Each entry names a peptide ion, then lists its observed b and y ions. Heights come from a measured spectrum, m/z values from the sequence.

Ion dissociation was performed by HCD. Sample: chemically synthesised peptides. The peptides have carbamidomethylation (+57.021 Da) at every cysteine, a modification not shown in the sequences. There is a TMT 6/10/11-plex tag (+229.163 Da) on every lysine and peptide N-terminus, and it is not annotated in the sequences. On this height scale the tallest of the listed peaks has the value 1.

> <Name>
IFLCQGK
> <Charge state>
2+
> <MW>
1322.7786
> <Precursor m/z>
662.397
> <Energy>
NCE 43
#Peak m/z|INTENSITY|Ion
343.254|1.00|b1
376.276|0.20|y1
433.297|0.34|y2
490.323|0.64|b2
561.356|0.16|y3
603.407|0.21|b3
721.386|0.20|y4
763.437|0.06|b4
834.471|0.07|y5
981.539|0.09|y6

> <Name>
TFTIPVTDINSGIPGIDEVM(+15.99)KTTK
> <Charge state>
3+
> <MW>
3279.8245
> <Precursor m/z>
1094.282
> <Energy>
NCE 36
#Peak m/z|INTENSITY|Ion
331.218|0.10|b1
376.276|0.13|y1
468.318|0.02|y4(2+)
477.323|0.07|y2
478.286|0.10|b2
578.371|0.07|y3
579.334|0.53|b3
591.370|0.02|y6(2+)
655.891|0.07|y7(2+)
692.418|1.00|b4
713.405|0.01|y8(2+)
846.984|0.37|y11(2+)
888.539|0.19|b6
903.526|0.02|y12(2+)
932.037|0.02|y13(2+)
935.629|0.05|y4
975.553|0.03|y14(2+)
989.587|0.08|b7
1032.574|0.04|y15(2+)
1104.614|0.34|b8
1217.698|0.11|b9
1295.214|0.05|y20(2+)
1310.775|0.03|y7
1331.741|0.04|b10
1418.773|0.02|b11
1425.802|0.04|y8
1475.794|0.10|b12
1588.878|0.08|b13
1692.961|0.12|y11

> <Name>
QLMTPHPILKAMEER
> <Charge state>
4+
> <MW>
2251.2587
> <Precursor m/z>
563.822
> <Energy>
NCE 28
#Peak m/z|INTENSITY|Ion
175.119|0.06|y1
304.162|0.07|y2
358.229|0.02|b1
439.258|0.06|y9(3+)
469.260|0.11|b6(2+)
471.313|0.06|b2
496.773|0.04|y6(2+)
517.296|0.02|y11(3+)
540.002|0.01|b10(3+)
553.315|0.15|y7(2+)
602.353|0.10|b3
607.361|0.01|b12(3+)
609.858|0.07|y8(2+)
635.282|0.01|y5
650.375|0.06|b13(3+)
658.384|1.00|y9(2+)
693.390|0.02|b14(3+)
703.401|0.28|b4
726.913|0.05|y10(2+)
775.440|0.06|y11(2+)
937.513|0.05|b6

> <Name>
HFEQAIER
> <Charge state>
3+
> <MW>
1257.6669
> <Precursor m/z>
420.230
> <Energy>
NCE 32
#Peak m/z|INTENSITY|Ion
175.119|0.27|y1
184.118|0.11|b1(2+)
209.126|0.01|y3(2+)
257.652|0.08|b2(2+)
304.162|0.17|y2
308.674|0.05|y5(2+)
322.174|0.19|b3(2+)
367.229|1.00|b1
386.203|0.14|b4(2+)
417.246|0.24|y3
421.722|0.03|b5(2+)
488.283|0.39|y4
514.298|0.21|b2
616.341|0.28|y5
643.340|0.22|b3
745.384|0.09|y6
771.399|0.03|b4
842.436|0.02|b5
892.452|0.01|y7

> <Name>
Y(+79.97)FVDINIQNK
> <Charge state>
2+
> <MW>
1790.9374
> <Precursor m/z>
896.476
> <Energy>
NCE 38
#Peak m/z|INTENSITY|Ion
376.276|0.80|y1
473.200|0.61|b1
490.319|0.39|y2
618.377|0.41|y3
620.268|0.37|b2
719.337|0.21|b3
731.461|0.18|y4
834.364|1.00|b4
845.504|0.31|y5
947.448|0.22|b5
958.588|0.31|y6
1061.491|0.34|b6
1073.615|0.17|y7
1172.684|0.08|y8
1174.575|0.10|b7
1302.633|0.07|b8
1319.752|0.04|y9
1416.676|0.05|b9

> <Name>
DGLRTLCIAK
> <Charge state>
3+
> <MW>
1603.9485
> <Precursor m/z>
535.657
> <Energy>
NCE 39
#Peak m/z|INTENSITY|Ion
280.702|0.01|y3(2+)
336.206|0.23|b4(2+)
345.197|0.31|b1
360.717|0.03|y4(2+)
376.276|0.44|y1
386.729|0.06|b5(2+)
402.219|0.13|b2
443.271|0.03|b6(2+)
447.313|1.00|y2
515.303|0.18|b3
523.287|0.14|b7(2+)
545.834|0.02|y7(2+)
560.397|0.38|y3
579.829|0.05|b8(2+)
615.347|0.06|b9(2+)
630.887|0.36|y9(2+)
671.404|0.02|b4
720.428|0.26|y4
833.512|0.05|y5
934.559|0.05|y6
1045.566|0.01|b7
1229.687|0.02|b9

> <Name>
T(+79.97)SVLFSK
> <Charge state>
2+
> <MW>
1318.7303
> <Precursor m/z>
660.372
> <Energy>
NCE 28
#Peak m/z|INTENSITY|Ion
376.276|0.23|y1
411.184|0.79|b1
463.308|0.35|y2
498.216|0.12|b2
597.285|0.38|b3
610.376|0.67|y3
710.369|0.31|b4
723.460|0.60|y4
822.529|0.21|y5
857.437|0.19|b5
909.561|1.00|y6
944.469|0.03|b6

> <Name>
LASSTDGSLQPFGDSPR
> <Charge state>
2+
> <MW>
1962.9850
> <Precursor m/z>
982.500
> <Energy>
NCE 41
#Peak m/z|INTENSITY|Ion
175.119|0.45|y1
272.172|0.29|y2
343.254|0.66|b1
359.204|1.00|y3
414.291|0.37|b2
474.231|0.04|y4
501.323|0.21|b3
531.252|0.06|y5
588.355|0.11|b4
678.321|0.02|y6
689.403|0.05|b5
775.373|0.19|y7
804.430|0.27|b6
861.452|0.12|b7
903.432|0.03|y8
948.484|0.22|b8
1016.516|0.02|y9
1061.568|0.06|b9
1103.548|0.02|y10
1160.569|0.29|y11
1189.626|0.04|b10
1275.596|0.03|y12
1376.644|0.01|y13
1463.676|0.02|y14
1550.708|0.02|y15
1621.745|0.02|y16

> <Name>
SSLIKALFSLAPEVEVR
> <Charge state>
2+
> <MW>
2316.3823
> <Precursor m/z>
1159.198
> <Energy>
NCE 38
#Peak m/z|INTENSITY|Ion
175.119|0.70|y1
274.187|1.00|y2
317.202|0.24|b1
403.230|0.13|y3
404.234|0.49|b2
502.298|0.52|y4
517.318|0.83|b3
630.402|0.53|b4
659.929|0.20|b8(2+)
703.445|0.52|b9(2+)
728.394|0.60|y6
759.987|0.30|b10(2+)
795.505|0.54|b11(2+)
799.431|0.37|y7
844.032|0.02|b12(2+)
844.501|0.25|y13(2+)
901.043|0.12|y14(2+)
908.553|0.16|b13(2+)
912.515|0.21|y8
957.585|0.12|y15(2+)
958.087|0.11|b14(2+)
987.660|0.80|b5
999.547|0.42|y9
1001.101|0.13|y16(2+)
1022.608|0.07|b15(2+)
1058.697|0.60|b6
1072.143|0.06|b16(2+)
1146.615|0.47|y10
1171.781|0.41|b7
1259.699|0.41|y11
1318.850|0.27|b8
1330.737|0.70|y12
1405.882|0.24|b9
1518.966|0.14|b10
1590.003|0.27|b11
1687.994|0.30|y13
1801.078|0.12|y14
1816.098|0.03|b13
1914.163|0.05|y15
1915.167|0.05|b14

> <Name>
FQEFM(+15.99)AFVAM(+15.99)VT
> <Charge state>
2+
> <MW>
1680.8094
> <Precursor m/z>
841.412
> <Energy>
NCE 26
#Peak m/z|INTENSITY|Ion
219.134|0.05|y2
366.169|0.21|y3
437.206|0.14|y4
505.297|0.04|b2
536.275|0.05|y5
634.340|0.09|b3
781.408|0.14|b4
928.444|0.25|b5
999.481|0.96|b6
1146.549|0.95|b7
1245.618|1.00|b8
1316.655|0.58|b9
1463.690|0.16|b10

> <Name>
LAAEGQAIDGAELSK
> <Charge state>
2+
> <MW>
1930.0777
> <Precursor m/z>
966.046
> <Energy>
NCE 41
#Peak m/z|INTENSITY|Ion
343.254|0.99|b1
376.276|0.50|y1
414.291|1.00|b2
463.308|0.50|y2
485.328|0.61|b3
576.392|0.32|y3
614.371|0.50|b4
671.393|0.28|b5
705.434|0.14|y4
776.472|0.07|y5
799.451|0.52|b6
833.493|0.41|y6
870.488|0.33|b7
948.520|0.16|y7
983.572|0.07|b8
1061.604|0.07|y8
1098.599|0.15|b9
1132.641|0.06|y9
1155.621|0.06|b10
1226.658|0.05|b11
1317.721|0.03|y11
1355.700|0.04|b12

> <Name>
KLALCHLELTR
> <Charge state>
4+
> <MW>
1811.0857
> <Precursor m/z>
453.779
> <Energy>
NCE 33
#Peak m/z|INTENSITY|Ion
175.119|0.18|y1
276.167|0.05|y2
294.218|0.04|b1(2+)
316.192|0.03|y5(2+)
350.760|0.06|b2(2+)
384.722|0.11|y6(2+)
386.278|0.32|b3(2+)
389.251|0.28|y3
394.579|0.17|b6(3+)
432.274|0.04|b7(3+)
442.820|0.48|b4(2+)
464.737|0.03|y7(2+)
475.288|0.07|b8(3+)
512.983|0.01|b9(3+)
518.293|0.73|y4
522.836|1.00|b5(2+)
591.365|0.25|b6(2+)
631.377|0.46|y5
768.436|0.06|y6
771.549|0.01|b3
884.633|0.02|b4
928.467|0.02|y7
1044.664|0.03|b5